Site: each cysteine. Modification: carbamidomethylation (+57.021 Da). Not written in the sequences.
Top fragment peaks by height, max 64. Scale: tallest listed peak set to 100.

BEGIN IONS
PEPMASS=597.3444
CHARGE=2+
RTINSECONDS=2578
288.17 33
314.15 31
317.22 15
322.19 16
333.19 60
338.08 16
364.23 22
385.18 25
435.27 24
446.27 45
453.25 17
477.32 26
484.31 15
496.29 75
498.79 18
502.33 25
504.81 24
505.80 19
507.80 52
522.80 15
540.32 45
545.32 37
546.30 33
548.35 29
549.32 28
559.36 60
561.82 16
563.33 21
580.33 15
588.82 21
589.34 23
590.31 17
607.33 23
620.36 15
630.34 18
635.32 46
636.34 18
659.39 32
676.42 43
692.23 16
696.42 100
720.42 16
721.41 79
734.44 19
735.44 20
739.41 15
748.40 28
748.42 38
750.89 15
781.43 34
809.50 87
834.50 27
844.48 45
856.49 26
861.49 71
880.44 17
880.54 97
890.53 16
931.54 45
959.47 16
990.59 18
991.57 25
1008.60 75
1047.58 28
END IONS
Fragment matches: y2 +WK 333.19; y3 +I 446.27; y4 +L 559.36; y5 +H 696.42; y6 +L 809.50; y7 +A 880.54; y8 +Q 1008.60; y8²⁺ 504.81; y9²⁺ +A 540.32; b3 +NAQ 314.15; b4 +A 385.18; b6 +LH 635.32; b7 +L 748.42; b8 +I 861.49; b9 +W 1047.58; y8-NH3 991.57; y8-NH3²⁺ 496.29; b8-NH3 844.48; a6 607.33; a7 720.42; precursor-NH3²⁺ 588.82; int ALH 322.19; int LHL 364.23; int ALHL 435.27
First choice: NAQALHLIWK (99%)
Mods: none; Elemental formula: C56H88N16O13; Share of listed intensity explained: 53%; Measured neutral mass: 1192.674 Da

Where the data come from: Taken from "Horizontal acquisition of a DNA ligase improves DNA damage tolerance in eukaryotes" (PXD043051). This sample is of Adineta vaga origin. Sample conditions: material: whole animal soluble protein extract. The proteins underwent trypsin digestion. Recorded on timsTOF Pro.